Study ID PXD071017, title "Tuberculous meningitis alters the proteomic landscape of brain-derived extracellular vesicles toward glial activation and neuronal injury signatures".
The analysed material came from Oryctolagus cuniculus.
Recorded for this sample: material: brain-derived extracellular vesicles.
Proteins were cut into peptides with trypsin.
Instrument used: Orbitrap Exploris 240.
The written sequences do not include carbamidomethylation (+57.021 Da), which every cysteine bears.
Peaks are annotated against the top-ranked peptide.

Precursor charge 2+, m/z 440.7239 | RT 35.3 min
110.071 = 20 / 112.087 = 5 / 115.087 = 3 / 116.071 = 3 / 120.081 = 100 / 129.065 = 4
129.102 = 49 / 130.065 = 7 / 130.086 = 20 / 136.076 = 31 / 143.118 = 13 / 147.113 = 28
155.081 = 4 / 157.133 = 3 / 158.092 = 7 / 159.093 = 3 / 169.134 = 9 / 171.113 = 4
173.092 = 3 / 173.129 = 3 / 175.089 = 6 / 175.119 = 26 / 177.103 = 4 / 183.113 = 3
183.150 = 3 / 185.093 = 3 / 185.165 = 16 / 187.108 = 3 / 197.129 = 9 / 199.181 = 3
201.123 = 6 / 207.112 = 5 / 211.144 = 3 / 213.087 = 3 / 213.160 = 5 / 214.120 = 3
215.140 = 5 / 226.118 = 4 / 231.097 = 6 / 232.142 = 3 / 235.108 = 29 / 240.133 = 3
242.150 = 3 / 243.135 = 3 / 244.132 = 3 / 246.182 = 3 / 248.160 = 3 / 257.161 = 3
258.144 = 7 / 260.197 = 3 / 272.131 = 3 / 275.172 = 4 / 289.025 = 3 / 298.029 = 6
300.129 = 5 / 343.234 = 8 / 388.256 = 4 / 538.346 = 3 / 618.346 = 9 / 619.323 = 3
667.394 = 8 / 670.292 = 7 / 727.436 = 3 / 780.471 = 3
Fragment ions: 147.113 is y1, 275.172 is y2, 388.256 is y3, 618.346 is y5, 129.102 is y1-H2O, 130.086 is y1-NH3, 257.161 is y2-H2O, 258.144 is y2-NH3, 235.108 is a2, 120.081 is immonium F
Candidate peptides:
  DFTELQK, 90%
Modified residues: none | Precursor mass error: -0.6 ppm | Intensity explained: 45% | Bonds covered: 4 of 6 | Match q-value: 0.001 | Source protein: Actin cross-linking family 7 (MACF1, A0A5F9DUI0) | Protein positions: 4329-4335 | Residues whose order the peaks leave open: D1-F2, T3-E4